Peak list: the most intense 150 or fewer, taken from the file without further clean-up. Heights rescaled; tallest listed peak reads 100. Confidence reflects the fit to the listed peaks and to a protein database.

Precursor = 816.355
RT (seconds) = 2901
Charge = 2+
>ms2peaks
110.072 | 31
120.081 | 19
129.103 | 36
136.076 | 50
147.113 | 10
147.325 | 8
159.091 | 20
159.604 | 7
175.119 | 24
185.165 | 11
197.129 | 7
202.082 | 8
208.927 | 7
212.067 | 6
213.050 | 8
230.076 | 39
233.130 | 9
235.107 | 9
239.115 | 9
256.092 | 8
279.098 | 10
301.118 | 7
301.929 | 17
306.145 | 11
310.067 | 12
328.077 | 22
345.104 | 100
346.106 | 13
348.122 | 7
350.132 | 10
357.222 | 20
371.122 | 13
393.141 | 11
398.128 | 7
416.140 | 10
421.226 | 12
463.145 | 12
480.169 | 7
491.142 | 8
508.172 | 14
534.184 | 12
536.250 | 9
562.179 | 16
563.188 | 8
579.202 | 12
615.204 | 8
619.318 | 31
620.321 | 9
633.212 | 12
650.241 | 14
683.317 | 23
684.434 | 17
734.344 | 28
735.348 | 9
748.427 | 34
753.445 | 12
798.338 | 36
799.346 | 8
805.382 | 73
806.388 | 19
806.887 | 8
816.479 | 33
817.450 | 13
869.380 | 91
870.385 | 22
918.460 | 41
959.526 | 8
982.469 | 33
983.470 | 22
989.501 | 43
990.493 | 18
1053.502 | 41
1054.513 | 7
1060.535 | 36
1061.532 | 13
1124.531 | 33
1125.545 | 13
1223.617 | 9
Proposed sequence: DNDYAAIADFDM[+15.9949]VR
Confidence in the match: 99%
Mods: oxidation on M12
Cleavages seen: 11 of 13
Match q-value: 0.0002
Measured neutral mass: 1630.695 Da
Assignments:
345.104	b3
869.380	y7
805.382	y7-64
136.076	Imm-Y
989.501	y9-64
1053.502	y9
230.076	b2
1060.535	y10-64
798.338	y6
982.469	y8
1124.531	y10
619.318	y5-64
734.344	y6-64
175.119	y1
683.317	y5
870.385	y7 isotope
983.470	y8 isotope
328.077	b3-17
357.222	y3-64
806.388	y7-64 isotope
120.081	Imm-F
562.179	b5-17
650.241	b6
508.172	b4
1061.532	y10-64 isotope
346.106	b3 isotope
633.212	b6-17
421.226	y3
579.202	b5
393.141	NDY internal
306.145	YAA internal
350.132	DYA internal
279.098	DY internal
620.321	y5-64 isotope
536.250	y4
235.107	YA internal
735.348	y6-64 isotope
213.050	b2-17
491.142	b4-17
799.346	y6 isotope
202.082	a2
1054.513	y9 isotope
480.169	a4
212.067	b2-18

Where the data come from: Peptides were generated by digestion with trypsin. The instrument in this experiment was Q Exactive; ions were fragmented by HCD.